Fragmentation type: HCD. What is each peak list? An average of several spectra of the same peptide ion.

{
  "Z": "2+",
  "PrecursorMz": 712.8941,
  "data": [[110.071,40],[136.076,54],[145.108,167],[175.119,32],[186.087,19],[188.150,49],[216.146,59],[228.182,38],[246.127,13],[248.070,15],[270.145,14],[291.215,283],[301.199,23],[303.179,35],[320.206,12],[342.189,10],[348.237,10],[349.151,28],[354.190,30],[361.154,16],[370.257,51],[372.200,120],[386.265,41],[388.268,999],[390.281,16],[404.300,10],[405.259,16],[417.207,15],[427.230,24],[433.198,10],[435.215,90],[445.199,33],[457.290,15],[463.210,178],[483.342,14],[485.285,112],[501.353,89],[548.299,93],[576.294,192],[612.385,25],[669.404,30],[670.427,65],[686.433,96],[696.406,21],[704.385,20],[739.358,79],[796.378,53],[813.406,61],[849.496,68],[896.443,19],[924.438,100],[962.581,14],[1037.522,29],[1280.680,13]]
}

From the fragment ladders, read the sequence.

Precursor: m/z 712.8941; charge: 2+; neutral mass: 1423.774 Da.

y ladder, read from the C-terminal end, beginning with water plus a proton (19.018):
y1 291.215: +272.197 = K(+144.10)
y2 388.268: +97.053 = P
y3 501.353: +113.085 = L/I
y5 686.433: +185.080 = possibly A + N, or G + Q (order not shown)
y6 849.496: +163.063 = Y
y7 962.581: +113.085 = L/I
The gap from the last y ion to the whole peptide (MH+) is 462.20, which corresponds to an unresolved gap

With a proton (1.007) as the starting point, the b ladder from the N-terminus reads:
b1 216.146: +215.139 = A with the terminal +144.10
b2 303.179: +87.033 = S
b(n) 463.210: +160.031 = possibly C + G (order not shown)
b(n) 576.294: +113.084 = L/I
b(n) 739.358: +163.064 = Y
b(n) 796.378: +57.020 = G
b(n) 924.438: +128.060 = Q
b(n) 1037.522: +113.084 = L/I
Step from the last b ion to MH+ less water: 369.25 = possibly K(+144.10) + P (order not shown)

Combined: [iTRAQ4plex]-AS{160.031}LYGQLPK[iTRAQ4plex]. These steps give only the mass of each gap. Mass does not tell L from I, so L stands for either.

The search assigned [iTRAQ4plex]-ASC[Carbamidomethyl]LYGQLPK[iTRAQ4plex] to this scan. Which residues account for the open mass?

The gap of 160.031 is C[Carbamidomethyl], calculated 160.031.
Whole peptide: calculated 1423.774 Da, measured 1423.774.

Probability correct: 99%
Peak assignments: y1 at 291.215 | y2 at 388.268 | y3 at 501.353 | y5 at 686.433 | y6 at 849.496 | y7 at 962.581 | b1 at 216.146 | b2 at 303.179 | b3 at 463.210 | b4 at 576.294 | b5 at 739.358 | b6 at 796.378 | b7 at 924.438 | b8 at 1037.522 | y2-H2O at 370.257 | y3-H2O at 483.342 | y4-NH3 at 612.385 | y5-NH3 at 669.404 | b3-H2O at 445.199 | a1 at 188.150 | a3 at 435.215 | a4 at 548.299 | a7 at 896.443 | p-NH3++ at 704.385 | internal-GQ at 186.087 | internal-SC[Carbamidomethyl] at 248.070 | internal-YGQ at 349.151 | internal-SC[Carbamidomethyl]L at 361.154 | immonium Y at 136.076 | cleaved tag at 145.108